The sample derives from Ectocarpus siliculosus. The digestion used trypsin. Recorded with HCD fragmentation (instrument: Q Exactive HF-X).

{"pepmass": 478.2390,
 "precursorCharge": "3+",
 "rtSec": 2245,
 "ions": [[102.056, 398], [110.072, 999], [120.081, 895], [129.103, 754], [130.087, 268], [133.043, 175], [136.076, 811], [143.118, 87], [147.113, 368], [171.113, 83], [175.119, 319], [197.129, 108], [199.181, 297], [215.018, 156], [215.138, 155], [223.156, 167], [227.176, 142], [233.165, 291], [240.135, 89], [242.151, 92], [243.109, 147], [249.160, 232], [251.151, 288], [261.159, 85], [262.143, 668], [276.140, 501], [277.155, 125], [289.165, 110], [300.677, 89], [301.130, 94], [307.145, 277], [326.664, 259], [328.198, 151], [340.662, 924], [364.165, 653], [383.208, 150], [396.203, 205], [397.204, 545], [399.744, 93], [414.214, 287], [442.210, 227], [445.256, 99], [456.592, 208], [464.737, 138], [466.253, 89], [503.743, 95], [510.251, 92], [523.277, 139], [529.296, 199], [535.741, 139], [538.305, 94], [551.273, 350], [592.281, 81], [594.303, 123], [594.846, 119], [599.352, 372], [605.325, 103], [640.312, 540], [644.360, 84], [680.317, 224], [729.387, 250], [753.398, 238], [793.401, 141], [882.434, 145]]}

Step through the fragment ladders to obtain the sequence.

The neutral mass calculated from the precursor m/z 478.2390 and charge 3+ is 1431.695 Da.

y ladder from the C-terminus, baseline water + proton = 19.018:
y1 147.113: +128.095 = K
y2 307.145: +160.032 = C(+57.02)
y3 364.165: +57.020 = G
y5 640.312: +276.147 = a gap that fits L/I + Y (order open)
y6 753.398: +113.086 = L/I
y7 882.434: +129.036 = E
Beyond the last y ion, up to the whole peptide (MH+): 550.27 = a gap of unknown composition

Starting from a proton (1.007), the b series reads from the N-terminus:
b2 251.151: +250.144 = a gap that fits H + L/I (order open)
b3 414.214: +163.063 = Y
b4 551.273: +137.059 = H
b5 680.317: +129.044 = E
b6 793.401: +113.084 = L/I

Partial sequence: (250.144 Da)YHEL(276.147 Da)GC[Carbamidomethyl]K. L is written for L/I.

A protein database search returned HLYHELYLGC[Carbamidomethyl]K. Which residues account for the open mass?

250.144 = HL (calculated 250.143)
276.147 = YL (calculated 276.147)
Whole peptide: calculated 1431.697 Da, measured 1431.695.

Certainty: 0.99
Assigned peaks: 102.056 -> Imm-E, 110.072 -> Imm-H, 129.103 -> y1-H2O, 130.087 -> y1-NH3, 133.043 -> Imm-C(cam), 136.076 -> Imm-Y, 143.118 -> LG-CO internal, 147.113 -> y1, 171.113 -> LG internal, 223.156 -> a2, 249.160 -> LY-CO internal, 251.151 -> b2, 276.140 -> b4++, 277.155 -> LY internal, 301.130 -> YH internal, 307.145 -> y2, 340.662 -> b5++, 364.165 -> y3, 396.203 -> b3-H2O, 397.204 -> b6++, 414.214 -> b3, 510.251 -> y8++, 523.277 -> a4, 551.273 -> b4, 640.312 -> y5, 680.317 -> b5, 753.398 -> y6, 793.401 -> b6, 882.434 -> y7